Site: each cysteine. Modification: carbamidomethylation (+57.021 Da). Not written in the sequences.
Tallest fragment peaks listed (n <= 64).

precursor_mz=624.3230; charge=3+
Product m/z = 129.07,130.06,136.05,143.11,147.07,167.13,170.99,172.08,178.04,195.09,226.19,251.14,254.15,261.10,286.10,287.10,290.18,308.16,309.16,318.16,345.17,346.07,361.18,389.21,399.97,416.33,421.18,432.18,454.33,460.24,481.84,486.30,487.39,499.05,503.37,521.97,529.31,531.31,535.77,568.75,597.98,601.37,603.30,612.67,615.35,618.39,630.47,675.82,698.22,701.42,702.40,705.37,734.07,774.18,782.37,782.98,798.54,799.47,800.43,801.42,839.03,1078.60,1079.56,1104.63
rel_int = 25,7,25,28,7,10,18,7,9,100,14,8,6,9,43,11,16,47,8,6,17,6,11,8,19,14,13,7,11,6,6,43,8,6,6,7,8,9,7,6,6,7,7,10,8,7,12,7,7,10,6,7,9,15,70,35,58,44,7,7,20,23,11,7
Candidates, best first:
1. GHLPGAYAAYLRDPAGNK [0.99]
PTMs: none; Monoisotopic mass: 1869.9486 Da; Precursor error: -0.8 ppm; Protein match: VOC family protein (HKX05_05165, A0A7Y7QYK0); Protein positions: 108-125; Observed mass: 1869.947 Da; Order not fixed by the main ion series: G1-H2, A6-A8, A9-R12
Labelled peaks: {"129.07": "y1-18", "136.05": "imm Y", "147.07": "y1", "167.13": "a2", "195.09": "b2", "261.10": "y2", "290.18": "b3-18", "308.16": "b3", "318.16": "y3", "389.21": "y4", "486.30": "y5", "487.39": "y5+i", "601.37": "y6", "618.39": "precursor-18^3", "705.37": "y13^2", "734.07": "y14^2", "782.37": "y15^2", "839.03": "y16^2", "1104.63": "y10"}

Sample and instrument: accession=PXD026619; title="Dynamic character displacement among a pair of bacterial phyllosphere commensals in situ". The study covers Rhizobium sp. Leaf68 and Sphingomonas sp. Leaf257. Peptides were generated by digestion with trypsin. How were the spectra acquired? On Orbitrap Fusion, using HCD. Expect fragment mass errors of up to 0.5 m/z.